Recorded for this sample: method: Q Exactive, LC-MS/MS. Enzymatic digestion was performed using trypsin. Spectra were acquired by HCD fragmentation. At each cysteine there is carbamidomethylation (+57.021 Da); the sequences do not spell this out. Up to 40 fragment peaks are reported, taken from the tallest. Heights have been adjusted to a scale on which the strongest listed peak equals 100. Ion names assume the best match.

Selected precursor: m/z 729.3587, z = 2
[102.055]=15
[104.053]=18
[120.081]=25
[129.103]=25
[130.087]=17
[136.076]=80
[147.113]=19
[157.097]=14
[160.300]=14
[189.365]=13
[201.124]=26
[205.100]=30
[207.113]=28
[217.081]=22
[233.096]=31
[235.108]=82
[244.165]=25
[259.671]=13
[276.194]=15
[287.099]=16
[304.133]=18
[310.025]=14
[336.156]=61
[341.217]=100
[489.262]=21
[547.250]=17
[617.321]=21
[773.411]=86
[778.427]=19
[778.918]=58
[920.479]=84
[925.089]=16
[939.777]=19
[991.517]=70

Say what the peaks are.
- 147.113: y1 +K
- 489.262: y4 +DNL
- 617.321: y5 +Q
- 773.411: y7 +GV
- 920.479: y8 +F
- 991.517: y9 +A
- 235.108: b2 +YA
- 336.156: b3 +T
- 129.103: y1-H2O
- 130.087: y1-NH3
- 207.113: a2
- 157.097: int(GV)
- 205.100: int(TM-CO)
- 233.096: int(TM)
- 304.133: int(ATM)
- 104.053: M immonium
- 120.081: F immonium
- 136.076: Y immonium

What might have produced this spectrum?
YATMAFGVQDNLK (99%)